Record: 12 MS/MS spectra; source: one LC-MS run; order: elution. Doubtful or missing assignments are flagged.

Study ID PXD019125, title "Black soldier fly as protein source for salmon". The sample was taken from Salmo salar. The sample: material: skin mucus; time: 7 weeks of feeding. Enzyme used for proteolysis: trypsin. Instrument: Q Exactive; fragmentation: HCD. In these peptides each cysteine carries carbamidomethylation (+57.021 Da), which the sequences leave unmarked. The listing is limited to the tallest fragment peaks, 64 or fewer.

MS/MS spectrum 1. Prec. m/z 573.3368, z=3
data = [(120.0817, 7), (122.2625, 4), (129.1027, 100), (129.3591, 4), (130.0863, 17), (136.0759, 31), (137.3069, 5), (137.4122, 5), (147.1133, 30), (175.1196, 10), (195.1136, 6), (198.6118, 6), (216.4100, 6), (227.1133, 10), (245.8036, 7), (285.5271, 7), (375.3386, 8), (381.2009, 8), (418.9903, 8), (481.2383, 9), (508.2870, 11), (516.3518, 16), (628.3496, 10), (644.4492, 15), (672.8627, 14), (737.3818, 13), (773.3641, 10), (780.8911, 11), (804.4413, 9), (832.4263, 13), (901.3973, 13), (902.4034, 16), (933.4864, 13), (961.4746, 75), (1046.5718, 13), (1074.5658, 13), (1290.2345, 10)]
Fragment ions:
129.10,y1-H2O
130.09,y1-NH3
136.08,imm. Y
147.11,y1
381.20,b7++
481.24,b9++
516.35,y5
628.35,b12-H2O++
644.45,y6
672.86,b13++
804.44,a8
832.43,b8
961.47,b9
1074.57,b10
Suggested sequence: LSRPGSYAEIKAAVKK
Estimated probability: 0.90
Modifications: none
Precursor error: -0.0 ppm

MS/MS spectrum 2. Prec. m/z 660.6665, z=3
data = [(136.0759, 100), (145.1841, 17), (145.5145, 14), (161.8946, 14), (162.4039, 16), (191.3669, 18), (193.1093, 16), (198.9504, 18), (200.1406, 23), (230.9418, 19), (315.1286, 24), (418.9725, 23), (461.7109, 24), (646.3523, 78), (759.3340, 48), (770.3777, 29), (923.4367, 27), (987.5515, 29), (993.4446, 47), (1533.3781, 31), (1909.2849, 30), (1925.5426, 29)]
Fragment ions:
136.08,imm. Y
200.14,y2-H2O
315.13,NEA internal
461.71,b7++
646.35,y6
759.33,b6
987.55,y9
993.44,b8
Suggested sequence: KLENCNYAVELGKNEAK
Estimated probability: 0.90
Modifications: only the fixed ones
Precursor error: -0.3 ppm

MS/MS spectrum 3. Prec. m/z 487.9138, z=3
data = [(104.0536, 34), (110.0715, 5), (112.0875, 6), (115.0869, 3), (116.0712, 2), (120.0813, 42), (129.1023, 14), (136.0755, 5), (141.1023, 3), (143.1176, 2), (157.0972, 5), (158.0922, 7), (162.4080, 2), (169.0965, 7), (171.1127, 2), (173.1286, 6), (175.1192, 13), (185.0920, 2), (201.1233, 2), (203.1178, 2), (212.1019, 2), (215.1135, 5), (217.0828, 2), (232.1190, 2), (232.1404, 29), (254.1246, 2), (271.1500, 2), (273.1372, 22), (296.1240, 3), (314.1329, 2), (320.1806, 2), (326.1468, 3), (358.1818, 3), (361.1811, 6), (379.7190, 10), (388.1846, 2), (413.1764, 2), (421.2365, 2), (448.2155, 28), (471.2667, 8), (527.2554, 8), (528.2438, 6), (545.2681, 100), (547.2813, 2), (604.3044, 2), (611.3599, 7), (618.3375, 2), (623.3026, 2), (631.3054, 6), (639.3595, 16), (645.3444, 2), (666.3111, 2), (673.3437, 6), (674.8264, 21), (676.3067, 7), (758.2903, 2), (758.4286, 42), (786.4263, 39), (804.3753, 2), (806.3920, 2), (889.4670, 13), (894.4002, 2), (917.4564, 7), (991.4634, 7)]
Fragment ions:
104.05,imm. M
112.09,imm. R-NH3
120.08,imm. F
141.10,PA-CO internal
157.10,PS-CO internal
158.09,y1-NH3
169.10,PA internal
173.13,a2
175.12,y1
185.09,PS internal
201.12,b2
215.11,y2-NH3
217.08,SE internal
232.14,y2
271.15,NR internal
273.14,y5++
296.12,PSE-H2O internal
314.13,PSE internal
320.18,b6++
358.18,SNR internal
361.18,y3
448.22,y4
471.27,b4
527.26,y5-H2O
528.24,y5-NH3
545.27,y5
611.36,a6
631.31,y11++
639.36,b6
666.31,y12-NH3++
674.83,y12++
676.31,y6
758.43,a7
786.43,b7
889.47,a8
894.40,y8
917.46,b8
991.46,y9
Suggested sequence: LSNRPAFMPSEGR
Estimated probability: 0.80
Also possible: ISNRPAFMPSEGR [0.15]

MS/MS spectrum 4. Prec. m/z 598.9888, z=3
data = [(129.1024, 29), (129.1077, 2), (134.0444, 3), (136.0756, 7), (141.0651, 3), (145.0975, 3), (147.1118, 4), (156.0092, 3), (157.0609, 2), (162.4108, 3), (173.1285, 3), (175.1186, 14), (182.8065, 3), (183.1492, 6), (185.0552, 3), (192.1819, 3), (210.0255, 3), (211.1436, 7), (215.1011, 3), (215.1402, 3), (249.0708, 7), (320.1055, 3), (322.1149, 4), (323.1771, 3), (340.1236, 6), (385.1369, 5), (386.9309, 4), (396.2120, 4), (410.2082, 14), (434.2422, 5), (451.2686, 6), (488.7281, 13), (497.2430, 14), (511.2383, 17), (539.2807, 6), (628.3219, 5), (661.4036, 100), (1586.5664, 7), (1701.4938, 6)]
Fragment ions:
136.08,imm. Y
175.12,y1
183.15,IP-CO internal
185.06,b2-H2O
211.14,IP internal
322.11,b3-H2O
340.12,b3
434.24,y3-NH3
451.27,y3
511.24,b9++
661.40,y5
Suggested sequence: SDHKLSTDHIPILYR
Estimated probability: 0.90
Modifications: none
Precursor error: +1.2 ppm

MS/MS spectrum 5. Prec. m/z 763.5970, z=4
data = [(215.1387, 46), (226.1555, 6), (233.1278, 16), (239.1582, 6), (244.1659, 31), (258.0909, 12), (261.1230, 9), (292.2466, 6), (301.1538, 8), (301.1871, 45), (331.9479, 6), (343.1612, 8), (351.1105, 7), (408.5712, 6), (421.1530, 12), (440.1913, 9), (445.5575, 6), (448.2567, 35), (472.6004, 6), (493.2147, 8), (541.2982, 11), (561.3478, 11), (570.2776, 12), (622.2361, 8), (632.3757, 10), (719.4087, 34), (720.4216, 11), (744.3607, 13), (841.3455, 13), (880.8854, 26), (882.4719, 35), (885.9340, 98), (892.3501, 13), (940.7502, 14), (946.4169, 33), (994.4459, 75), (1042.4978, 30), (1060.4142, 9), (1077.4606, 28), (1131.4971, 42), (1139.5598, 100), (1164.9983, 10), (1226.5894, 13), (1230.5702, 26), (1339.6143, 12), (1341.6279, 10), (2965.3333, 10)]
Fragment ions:
215.14,b2
226.16,y2-H2O
233.13,PY-CO internal
244.17,y2
258.09,PC internal
261.12,PY internal
301.19,y3
421.15,PYC internal
448.26,y4
570.28,y10++
632.38,y6
719.41,y7
880.89,y15++
882.47,y8
946.42,y26+++
1042.50,y9
1139.56,y10
1226.59,y11
Suggested sequence: TLSAGSHAEHDGKPYCNSPCYSALFGPK
Estimated probability: 0.90
Modifications: only the fixed ones
Precursor error: -2.0 ppm

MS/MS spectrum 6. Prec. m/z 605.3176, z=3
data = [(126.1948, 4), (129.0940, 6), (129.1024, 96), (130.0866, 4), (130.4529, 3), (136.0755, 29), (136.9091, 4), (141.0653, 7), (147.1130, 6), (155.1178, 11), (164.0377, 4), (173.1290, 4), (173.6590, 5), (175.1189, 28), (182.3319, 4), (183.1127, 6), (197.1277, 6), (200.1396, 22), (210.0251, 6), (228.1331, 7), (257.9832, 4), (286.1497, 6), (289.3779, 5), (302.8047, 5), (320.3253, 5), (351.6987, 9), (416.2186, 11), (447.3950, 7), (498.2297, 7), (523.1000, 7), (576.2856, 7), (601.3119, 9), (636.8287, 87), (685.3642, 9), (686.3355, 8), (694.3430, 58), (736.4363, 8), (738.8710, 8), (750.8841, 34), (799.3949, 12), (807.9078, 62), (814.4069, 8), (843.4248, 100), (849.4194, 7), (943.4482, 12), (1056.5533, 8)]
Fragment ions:
175.12,y1
183.11,b2-NH3
200.14,b2
228.13,NL internal
286.15,y2-H2O
351.70,y5++
416.22,y6++
601.31,y9++
636.83,y10++
685.36,y5-NH3
694.34,y11++
750.88,y12++
799.39,y13-NH3++
807.91,y13++
814.41,y6-NH3
843.42,y14++
943.45,y7-NH3
Suggested sequence: KANLDAQLEELERER
Estimated probability: 0.99
Modifications: none
Precursor error: -1.1 ppm

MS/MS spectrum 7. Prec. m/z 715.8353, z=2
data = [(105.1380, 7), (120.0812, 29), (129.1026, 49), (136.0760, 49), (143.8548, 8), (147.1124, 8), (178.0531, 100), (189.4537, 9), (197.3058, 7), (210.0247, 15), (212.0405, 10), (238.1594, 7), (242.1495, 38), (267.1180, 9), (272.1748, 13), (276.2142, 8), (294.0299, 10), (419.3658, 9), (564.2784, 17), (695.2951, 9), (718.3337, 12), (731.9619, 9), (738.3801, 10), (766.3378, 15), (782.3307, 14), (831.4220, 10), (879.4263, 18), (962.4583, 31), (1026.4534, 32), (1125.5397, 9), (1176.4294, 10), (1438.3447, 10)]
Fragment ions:
129.10,y1-H2O
136.08,imm. Y
147.11,y1
242.15,b3
564.28,y6
766.34,y8
879.43,y9
962.46,y10-CH4SO
1026.45,y10
Suggested sequence: GALYM[Oxidation]ISDAAGSMK
Estimated probability: 0.90
Modifications: oxidation on M5
Precursor error: -1.5 ppm

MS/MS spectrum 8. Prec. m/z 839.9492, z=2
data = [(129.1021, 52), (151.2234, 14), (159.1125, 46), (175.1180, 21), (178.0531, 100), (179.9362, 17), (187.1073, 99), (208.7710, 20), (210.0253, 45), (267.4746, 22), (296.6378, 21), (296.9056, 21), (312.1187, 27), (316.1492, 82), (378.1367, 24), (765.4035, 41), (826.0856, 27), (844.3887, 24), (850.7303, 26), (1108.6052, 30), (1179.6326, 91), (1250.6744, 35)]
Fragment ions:
159.11,a2
175.12,y1
187.11,b2
316.15,b3
765.40,y6
1108.61,y9
1179.63,y10
1250.67,y11
Suggested sequence: SVELAANTKGICFIR
Estimated probability: 0.50
Also possible: SVELAANTKGICFLR [0.50]

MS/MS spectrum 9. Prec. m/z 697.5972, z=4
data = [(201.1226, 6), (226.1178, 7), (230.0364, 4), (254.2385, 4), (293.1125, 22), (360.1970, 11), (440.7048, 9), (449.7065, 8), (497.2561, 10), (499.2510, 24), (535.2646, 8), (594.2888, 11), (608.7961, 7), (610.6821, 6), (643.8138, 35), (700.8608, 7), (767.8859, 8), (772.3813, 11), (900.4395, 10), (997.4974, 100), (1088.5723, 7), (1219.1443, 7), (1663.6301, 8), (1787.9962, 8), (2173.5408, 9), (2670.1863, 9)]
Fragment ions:
226.12,PQ internal
293.11,YE internal
360.20,y3
440.70,b8-H2O++
449.71,b8++
497.26,y4
499.25,y8++
643.81,b12++
772.38,y6
900.44,y7
997.50,y8
Suggested sequence: KVGEDMHTIGFAIYEVPQQFHGQR
Estimated probability: 0.90
Modifications: none
Precursor error: -0.1 ppm

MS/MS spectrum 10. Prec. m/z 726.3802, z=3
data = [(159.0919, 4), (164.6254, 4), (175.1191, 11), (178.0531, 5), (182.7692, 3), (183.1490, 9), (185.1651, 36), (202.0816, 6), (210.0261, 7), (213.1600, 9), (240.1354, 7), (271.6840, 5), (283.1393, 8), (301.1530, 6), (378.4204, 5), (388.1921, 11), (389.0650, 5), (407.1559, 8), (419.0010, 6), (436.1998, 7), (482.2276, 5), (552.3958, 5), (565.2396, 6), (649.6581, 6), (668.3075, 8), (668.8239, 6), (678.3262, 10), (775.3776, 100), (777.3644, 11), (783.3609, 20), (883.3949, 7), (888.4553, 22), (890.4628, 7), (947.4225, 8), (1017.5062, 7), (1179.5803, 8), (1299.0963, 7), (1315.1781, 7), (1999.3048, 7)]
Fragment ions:
175.12,y1
185.17,a2
202.08,NS internal
213.16,b2
283.14,VNS-H2O internal
301.15,VNS internal
388.19,y6++
407.16,DYQ internal
436.20,y3
565.24,y4
678.33,y5
775.38,y6
888.46,y7
1179.58,y9
Suggested sequence: LVNSVLEKDYQLPLETCR
Estimated probability: 0.90
Modifications: only the fixed ones
Precursor error: -0.5 ppm

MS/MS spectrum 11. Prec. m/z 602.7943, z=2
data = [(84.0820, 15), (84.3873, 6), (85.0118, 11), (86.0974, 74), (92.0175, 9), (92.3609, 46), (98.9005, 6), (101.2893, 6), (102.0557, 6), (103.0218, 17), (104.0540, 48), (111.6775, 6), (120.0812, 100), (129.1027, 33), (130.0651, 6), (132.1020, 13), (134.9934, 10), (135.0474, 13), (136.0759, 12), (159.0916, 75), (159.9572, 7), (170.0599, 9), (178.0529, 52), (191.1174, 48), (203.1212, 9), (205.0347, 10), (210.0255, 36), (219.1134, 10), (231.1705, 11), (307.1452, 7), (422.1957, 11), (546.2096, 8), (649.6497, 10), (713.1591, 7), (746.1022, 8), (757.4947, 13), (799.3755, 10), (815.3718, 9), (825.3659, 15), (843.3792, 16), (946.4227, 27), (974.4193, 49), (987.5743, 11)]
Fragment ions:
86.10,imm. L/I
104.05,imm. M
132.10,y1
231.17,y2
422.20,b7++
546.21,b4
825.37,b7-H2O
843.38,b7
946.42,a8
974.42,b8
Suggested sequence: DCNRPISMVL
Estimated probability: 0.90
Modifications: only the fixed ones
Precursor error: +0.0 ppm

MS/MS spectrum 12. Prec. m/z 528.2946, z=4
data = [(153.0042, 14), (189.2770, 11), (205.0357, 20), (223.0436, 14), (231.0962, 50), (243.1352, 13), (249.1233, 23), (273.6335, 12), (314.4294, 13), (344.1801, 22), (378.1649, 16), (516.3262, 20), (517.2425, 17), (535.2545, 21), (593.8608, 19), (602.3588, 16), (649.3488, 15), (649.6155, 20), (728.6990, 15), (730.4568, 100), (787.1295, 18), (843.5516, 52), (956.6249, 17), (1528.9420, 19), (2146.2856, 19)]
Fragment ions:
231.10,TE internal
243.14,LE internal
249.12,FT internal
344.18,TEL internal
378.16,EFT internal
516.33,y4
517.24,b5-H2O
535.25,b5
593.86,y10++
730.46,y6
956.62,y8
Suggested sequence: KFGDSLEFTELLTLVNRK
Estimated probability: 0.90
Modifications: none
Precursor error: +1.1 ppm